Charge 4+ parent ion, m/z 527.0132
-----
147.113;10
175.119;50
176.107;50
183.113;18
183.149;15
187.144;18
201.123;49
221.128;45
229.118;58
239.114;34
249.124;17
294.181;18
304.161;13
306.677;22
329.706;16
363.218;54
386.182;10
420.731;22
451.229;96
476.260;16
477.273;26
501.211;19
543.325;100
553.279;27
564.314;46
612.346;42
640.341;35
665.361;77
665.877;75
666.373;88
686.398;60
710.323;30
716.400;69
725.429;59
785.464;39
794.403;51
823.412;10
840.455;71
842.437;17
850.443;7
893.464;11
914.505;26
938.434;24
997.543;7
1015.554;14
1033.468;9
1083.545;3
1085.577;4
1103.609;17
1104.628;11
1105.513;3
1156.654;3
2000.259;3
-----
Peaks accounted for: [(147.113, "y1"), (294.181, "y2"), (553.279, "y4"), (239.114, "b2"), (386.182, "b3"), (501.211, "b4"), (794.403, "y14-NH3++")]
Suggested sequence: THFDPMGIRTDAPLMQFK
Est. probability: 0.90
Modifications: none
Elemental formula: C94H145N25O26S2
Precursor error: +0.1 ppm
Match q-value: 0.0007
From protein: tRNA (guanine(27)-N(2))-dimethyltransferase (Trmt1l, A2RSY6)
Protein's organism: Mus musculus
Precursor neutral mass: 2104.024 Da
Order taken from the database: T1-H2, P5-L14, M15-Q16
Likely also present: FTARPLVETIFER [z=3] - y1 175.119, b2 249.124, y2 304.161, y3 451.229, b4 476.260, y4 564.314, y5 665.361, b6 686.398, b7 785.464, b8 914.505, b9 1015.554, y9 1103.609

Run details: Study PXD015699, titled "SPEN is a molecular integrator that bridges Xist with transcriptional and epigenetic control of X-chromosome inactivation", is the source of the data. The sample was sourced from Mus musculus. Experimental condition: material: nuclear extract; extract: GFP-trap immunoprecipitate. Digestion of the proteins employed trypsin. Which instrument and fragmentation? Q Exactive HF-X and HCD.